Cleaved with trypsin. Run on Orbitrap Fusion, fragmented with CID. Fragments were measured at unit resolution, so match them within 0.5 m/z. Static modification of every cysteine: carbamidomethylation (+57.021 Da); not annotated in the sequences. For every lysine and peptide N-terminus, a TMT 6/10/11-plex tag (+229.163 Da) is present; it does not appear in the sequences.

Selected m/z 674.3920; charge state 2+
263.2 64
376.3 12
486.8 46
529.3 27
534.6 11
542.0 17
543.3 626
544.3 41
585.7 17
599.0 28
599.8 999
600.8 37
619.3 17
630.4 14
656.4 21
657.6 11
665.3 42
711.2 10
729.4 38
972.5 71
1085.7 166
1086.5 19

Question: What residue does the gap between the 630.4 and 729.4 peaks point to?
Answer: Observed 99.0, residue mass 99.1, matched to valine (V).

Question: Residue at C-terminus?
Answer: Methionine, written M.

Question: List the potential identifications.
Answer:
#1 TVLSVDQIIM (prob. 99%)

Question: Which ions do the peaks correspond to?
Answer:
m/z 263.2: y2
m/z 376.3: y3
m/z 543.3: b3
m/z 544.3: b3 isotope
m/z 630.4: b4
m/z 665.3: precursor-H2O 2+
m/z 729.4: b5
m/z 972.5: b7
m/z 1085.7: b8

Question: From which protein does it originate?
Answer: CCT-theta (PAPYR_2880, A0ABQ8UNA1), residues 506 to 515.

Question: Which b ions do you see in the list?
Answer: b3, b4, b5, b7 and b8.